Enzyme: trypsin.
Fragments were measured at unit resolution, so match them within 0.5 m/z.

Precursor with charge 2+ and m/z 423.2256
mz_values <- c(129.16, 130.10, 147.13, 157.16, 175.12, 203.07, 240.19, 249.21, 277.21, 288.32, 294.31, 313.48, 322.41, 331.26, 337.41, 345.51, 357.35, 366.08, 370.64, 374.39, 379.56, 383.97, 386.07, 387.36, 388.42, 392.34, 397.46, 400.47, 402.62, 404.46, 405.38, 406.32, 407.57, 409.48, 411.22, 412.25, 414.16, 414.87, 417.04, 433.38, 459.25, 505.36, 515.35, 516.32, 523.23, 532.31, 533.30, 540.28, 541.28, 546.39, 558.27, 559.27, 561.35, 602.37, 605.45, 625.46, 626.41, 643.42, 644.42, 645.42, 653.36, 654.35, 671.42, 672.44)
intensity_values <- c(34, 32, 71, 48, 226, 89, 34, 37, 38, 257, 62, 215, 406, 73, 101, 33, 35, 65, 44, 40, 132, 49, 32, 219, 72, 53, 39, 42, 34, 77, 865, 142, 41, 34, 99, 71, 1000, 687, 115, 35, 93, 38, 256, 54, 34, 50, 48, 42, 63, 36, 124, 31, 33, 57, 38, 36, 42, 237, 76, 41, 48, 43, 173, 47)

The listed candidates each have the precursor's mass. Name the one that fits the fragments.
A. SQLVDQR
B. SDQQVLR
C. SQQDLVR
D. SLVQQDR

SDQQVLR, option B.

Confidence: 0.99
Ions assigned:
157.16 y1-H2O
175.12 y1 or a2
203.07 b2
288.32 y2
322.41 y5^2+
331.26 b3
387.36 y3
388.42 y3 13C
414.16 p-H2O^2+
459.25 b4
515.35 y4
516.32 y4 13C
540.28 b5-H2O
541.28 b5-NH3
558.27 b5
559.27 b5 13C
626.41 y5-NH3
643.42 y5
644.42 y5 13C
653.36 b6-H2O
671.42 b6
672.44 b6 13C